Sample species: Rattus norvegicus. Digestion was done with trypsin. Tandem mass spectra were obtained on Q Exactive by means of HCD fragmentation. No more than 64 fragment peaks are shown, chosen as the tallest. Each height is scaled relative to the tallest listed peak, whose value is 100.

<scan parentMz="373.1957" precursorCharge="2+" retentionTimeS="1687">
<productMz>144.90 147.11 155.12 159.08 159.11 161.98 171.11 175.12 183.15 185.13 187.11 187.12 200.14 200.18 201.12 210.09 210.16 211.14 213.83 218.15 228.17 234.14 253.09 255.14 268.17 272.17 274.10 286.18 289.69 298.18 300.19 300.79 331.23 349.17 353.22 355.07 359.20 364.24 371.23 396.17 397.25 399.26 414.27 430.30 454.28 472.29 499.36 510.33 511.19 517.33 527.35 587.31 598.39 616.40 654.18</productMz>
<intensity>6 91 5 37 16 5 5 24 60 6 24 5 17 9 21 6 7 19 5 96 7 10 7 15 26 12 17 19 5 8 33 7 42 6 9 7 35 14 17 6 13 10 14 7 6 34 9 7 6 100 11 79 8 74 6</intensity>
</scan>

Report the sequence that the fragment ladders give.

The precursor at m/z 373.1957, charge 2+, has a neutral mass of 744.377 Da.

The y ions, taken from the C-terminus, build up from water plus a proton (19.018):
y1 175.12: +156.10 = R
y2 272.17: +97.05 = P
y3 359.20: +87.03 = S
y4 472.29: +113.09 = L/I
y5 587.31: +115.02 = D
Step from the last y ion to MH+: 158.07 = a gap (could be A + S, or G + T, in either order)

b ladder, read from the N-terminal end, beginning with a proton (1.007):
b2 159.08: +158.07 = a gap (could be A + S, or G + T, in either order)
b3 274.10: +115.02 = D

Sequence with mass gaps: <gap 158.07>DLSPR. Leu and Ile weigh the same, so both are written L.

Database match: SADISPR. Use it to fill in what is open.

Gap 158.07 -> SA (158.069)
The whole peptide comes to 744.377 Da, against 744.377 measured.

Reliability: very strong, 98%
Annotated peaks:
mz,ion
175.12,y1 +R
272.17,y2 +P
359.20,y3 +S
472.29,y4 +I
587.31,y5 +D
159.08,b2 +SA
274.10,b3 +D
255.14,y2-NH3
454.28,y4-H2O
298.18,internal ISP